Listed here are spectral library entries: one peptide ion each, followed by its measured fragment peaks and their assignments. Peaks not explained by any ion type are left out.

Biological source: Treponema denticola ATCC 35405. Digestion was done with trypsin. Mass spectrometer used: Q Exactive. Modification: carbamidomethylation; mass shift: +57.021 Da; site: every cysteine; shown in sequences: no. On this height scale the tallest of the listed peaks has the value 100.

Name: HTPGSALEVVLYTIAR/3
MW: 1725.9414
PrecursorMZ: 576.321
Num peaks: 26
136.076 39 immonium Y
158.092 11 y1-NH3
175.119 45 y1
229.132 15 y2-NH3
239.114 38 b2
243.134 11 int(LE)
246.156 14 y2
313.150 15 int(PGSA)
359.240 15 y3
360.192 16 int(LYT-H2O)
378.203 11 int(LYT)
426.235 11 int(PGSAL)
460.288 43 y4
533.246 25 b6-H2O
551.257 39 b6
555.276 23 int(PGSALE)
623.351 100 y5
646.330 16 b7-H2O
664.342 24 b7
736.435 78 y6
775.371 23 b8-H2O
793.383 66 b8
835.503 41 y7
874.440 10 b9-H2O
892.451 26 b9
934.572 13 y8
Confidence: 99%

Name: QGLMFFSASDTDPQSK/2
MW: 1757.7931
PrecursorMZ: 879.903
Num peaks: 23
120.081 36 immonium F
129.102 39 y1-H2O
168.077 9 b2-H2O
186.087 21 b2
226.118 31 int(PQ)
234.145 15 y2
271.176 5 a3
281.161 7 b3-H2O
282.144 20 b3-NH3
295.142 6 int(FF)
299.171 46 b3
313.150 13 int(PQS)
345.177 7 y3-NH3
412.201 5 b4-H2O
413.184 16 b4-NH3
441.247 8 y4-H2O
459.256 100 y4
574.286 6 y5
675.331 9 y6
877.388 8 y8
948.425 6 y9
1035.458 11 y10
1182.526 9 y11
Confidence: 99%